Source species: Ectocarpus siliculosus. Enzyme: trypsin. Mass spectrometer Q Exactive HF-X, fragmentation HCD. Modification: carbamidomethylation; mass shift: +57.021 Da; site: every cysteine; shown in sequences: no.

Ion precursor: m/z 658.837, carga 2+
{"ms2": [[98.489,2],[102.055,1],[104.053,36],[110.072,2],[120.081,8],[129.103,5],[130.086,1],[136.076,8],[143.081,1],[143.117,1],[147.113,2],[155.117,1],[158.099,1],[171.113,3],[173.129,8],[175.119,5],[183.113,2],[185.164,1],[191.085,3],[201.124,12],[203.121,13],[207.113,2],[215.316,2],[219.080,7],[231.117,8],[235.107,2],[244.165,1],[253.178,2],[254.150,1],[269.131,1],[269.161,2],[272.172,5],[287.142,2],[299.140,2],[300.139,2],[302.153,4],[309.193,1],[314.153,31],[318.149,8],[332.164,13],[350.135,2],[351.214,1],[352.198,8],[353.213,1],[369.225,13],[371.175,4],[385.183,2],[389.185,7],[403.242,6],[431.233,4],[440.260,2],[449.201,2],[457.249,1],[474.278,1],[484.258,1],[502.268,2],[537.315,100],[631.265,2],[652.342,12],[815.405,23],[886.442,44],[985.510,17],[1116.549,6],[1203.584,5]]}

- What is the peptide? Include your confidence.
  LSMVAYDPAPPR
Posterior probability: 99%

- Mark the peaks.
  {"104.05": "imm(M)", "136.08": "imm(Y)", "143.12": "int VA-CO", "171.11": "int VA", "173.13": "a2", "175.12": "y1", "183.11": "b2-H2O", "191.09": "int SM-CO", "201.12": "b2", "203.12": "int MV-CO", "207.11": "int AY-CO", "219.08": "int SM", "231.12": "int MV", "235.11": "int AY", "272.17": "y2", "300.14": "int SMV-H2O", "302.15": "int MVA", "314.15": "b3-H2O", "318.15": "int SMV", "332.16": "b3", "350.14": "int AYD", "351.21": "y3-H2O", "352.20": "y3-NH3", "369.23": "y3", "389.19": "int SMVA", "431.23": "b4", "440.26": "y4", "449.20": "int VAYD", "474.28": "a5", "484.26": "b5-H2O", "502.27": "b5", "537.32": "y5", "652.34": "y6", "815.41": "y7", "886.44": "y8", "985.51": "y9", "1116.55": "y10", "1203.58": "y11"}

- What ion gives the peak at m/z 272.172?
  The peak at m/z 272.172 belongs to y2, i.e. the last 2 residues (PR), charge 1+.